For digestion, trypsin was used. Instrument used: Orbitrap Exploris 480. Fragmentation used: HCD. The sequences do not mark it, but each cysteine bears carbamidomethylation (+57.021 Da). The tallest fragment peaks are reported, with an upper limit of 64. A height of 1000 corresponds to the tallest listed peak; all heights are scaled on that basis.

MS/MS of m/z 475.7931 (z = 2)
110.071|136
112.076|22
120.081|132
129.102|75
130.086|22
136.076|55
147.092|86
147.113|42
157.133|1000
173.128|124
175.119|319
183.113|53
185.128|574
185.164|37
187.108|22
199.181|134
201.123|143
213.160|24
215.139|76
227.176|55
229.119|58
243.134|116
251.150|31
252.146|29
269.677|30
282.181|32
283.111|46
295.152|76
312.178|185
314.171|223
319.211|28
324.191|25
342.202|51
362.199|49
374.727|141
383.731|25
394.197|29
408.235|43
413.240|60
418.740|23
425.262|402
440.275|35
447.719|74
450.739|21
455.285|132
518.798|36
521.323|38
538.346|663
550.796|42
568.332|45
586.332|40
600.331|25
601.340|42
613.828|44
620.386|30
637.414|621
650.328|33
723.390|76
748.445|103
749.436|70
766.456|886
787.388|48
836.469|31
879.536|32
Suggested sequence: ALEVILHR
Confidence: 0.99
Modified residues: none
Theoretical neutral mass: 949.5709 Da
Matched intensity: 82%
Precursor neutral mass: 949.572 Da
Stretches of unproven order: none
Peak assignments:
ion	m/z
y(1)	175.119
y(2)	312.178
y(3)	425.262
y(4)	538.346
y(4)++	269.677
y(5)	637.414
y(5)++	319.211
y(6)	766.456
y(6)++	383.731
y(7)	879.536
y(7)++	440.275
b(2)	185.128
b(3)	314.171
b(4)	413.240
y(2)-NH3	295.152
y(3)-NH3	408.235
y(4)-NH3	521.323
y(5)-NH3	620.386
y(6)-H2O	748.445
y(6)-NH3	749.436
y(6)-H2O++	374.727
a(2)	157.133
int(VI-CO)	185.164
int(IL-CO)	199.181
int(EV-CO)	201.123
int(VI)	213.160
int(LE-CO)	215.139
int(IL)	227.176
int(EV)	229.119
int(LE)	243.134
int(LH)	251.150
int(LEV-H2O)	324.191
int(LEV)	342.202
int(LEVI)	455.285
immonium H	110.071